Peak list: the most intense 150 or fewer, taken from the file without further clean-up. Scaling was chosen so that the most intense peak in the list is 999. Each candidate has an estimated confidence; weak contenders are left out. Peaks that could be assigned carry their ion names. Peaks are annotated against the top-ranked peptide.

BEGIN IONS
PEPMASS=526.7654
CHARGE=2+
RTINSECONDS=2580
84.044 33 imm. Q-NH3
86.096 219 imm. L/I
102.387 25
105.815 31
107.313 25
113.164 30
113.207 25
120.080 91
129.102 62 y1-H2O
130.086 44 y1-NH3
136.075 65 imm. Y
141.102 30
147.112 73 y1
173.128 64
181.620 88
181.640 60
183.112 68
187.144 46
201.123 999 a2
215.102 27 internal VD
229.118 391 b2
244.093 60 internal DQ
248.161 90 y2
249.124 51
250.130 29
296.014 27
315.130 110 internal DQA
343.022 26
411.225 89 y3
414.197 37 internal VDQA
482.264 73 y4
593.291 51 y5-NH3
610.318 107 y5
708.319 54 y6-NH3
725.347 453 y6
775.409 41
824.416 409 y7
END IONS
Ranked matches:
1. DLVDQAYTK (near certain)
Modifications: none
Elemental formula: C46H73N11O17
Calculated monoisotopic mass: 1051.5186 Da
Precursor error: -2.2 ppm
Bonds covered: 7 of 8
Neutral mass: 1051.516 Da

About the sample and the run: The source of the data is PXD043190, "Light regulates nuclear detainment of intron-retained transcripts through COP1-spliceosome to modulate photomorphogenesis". Taxon: Arabidopsis thaliana. The sample: genotype: DCS2 overexpression (YFP tag); treatment: immunoprecipitation bait DCS2 (YFP tag). The proteins were cleaved with trypsin. Acquisition: HCD on Orbitrap Fusion.